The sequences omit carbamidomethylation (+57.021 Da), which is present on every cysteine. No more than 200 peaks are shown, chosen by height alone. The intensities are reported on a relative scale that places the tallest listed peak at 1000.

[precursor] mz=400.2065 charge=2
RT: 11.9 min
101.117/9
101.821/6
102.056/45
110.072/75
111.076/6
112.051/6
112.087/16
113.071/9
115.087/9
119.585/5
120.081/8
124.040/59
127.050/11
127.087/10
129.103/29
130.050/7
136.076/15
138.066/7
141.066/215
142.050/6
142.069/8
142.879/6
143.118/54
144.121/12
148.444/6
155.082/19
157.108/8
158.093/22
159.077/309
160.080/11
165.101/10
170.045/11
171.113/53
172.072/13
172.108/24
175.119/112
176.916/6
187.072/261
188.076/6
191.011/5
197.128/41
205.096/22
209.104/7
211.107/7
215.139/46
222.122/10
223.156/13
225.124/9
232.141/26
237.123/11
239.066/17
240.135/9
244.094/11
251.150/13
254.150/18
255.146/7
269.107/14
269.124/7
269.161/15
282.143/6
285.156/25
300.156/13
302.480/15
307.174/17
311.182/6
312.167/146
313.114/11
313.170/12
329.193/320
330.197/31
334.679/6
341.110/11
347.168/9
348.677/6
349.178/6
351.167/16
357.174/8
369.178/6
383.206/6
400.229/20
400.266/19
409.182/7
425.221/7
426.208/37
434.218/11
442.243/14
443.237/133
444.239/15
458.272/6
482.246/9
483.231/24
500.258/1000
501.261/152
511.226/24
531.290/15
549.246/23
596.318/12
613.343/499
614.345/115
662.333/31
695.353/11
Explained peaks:
500.26: y5
613.34: y6
329.19: y3
159.08: a2
187.07: b2
501.26: y5 isotope
312.17: y3-NH3
443.24: y4
614.35: y6 isotope
175.12: y1
143.12: internal IG-CO
171.11: internal IG
102.06: immonium E
426.21: y4-NH3
330.20: y3 isotope
232.14: y2
285.16: internal IGN
483.23: y5-NH3
158.09: y1-NH3
155.08: internal PG
307.17: y6^2+
112.09: immonium R-NH3
444.24: y4 isotope
172.07: internal GN
300.16: b3
313.17: y3-NH3 isotope
596.32: y6-NH3
144.12: internal IG-CO isotope
160.08: a2 isotope
127.09: internal PG-CO
222.12: y4^2+
157.11: y1-H2O
357.17: b4
269.12: internal GNP
311.18: y3-H2O
188.08: b2 isotope
282.14: b3-H2O
Leading candidate: GEIGNPGR, 99%
Modified residues: none | Calculated monoisotopic mass: 798.3984 Da | Precursor mass error: +0.0 ppm | Bonds covered: 6 of 7 | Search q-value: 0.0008 | Residues the ladder does not order: G1-E2

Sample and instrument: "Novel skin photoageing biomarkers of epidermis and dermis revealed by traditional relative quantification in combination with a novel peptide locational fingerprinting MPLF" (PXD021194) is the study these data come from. Sample organism: Homo sapiens. Peptides were generated by digestion with trypsin. The peptides were measured on Q Exactive.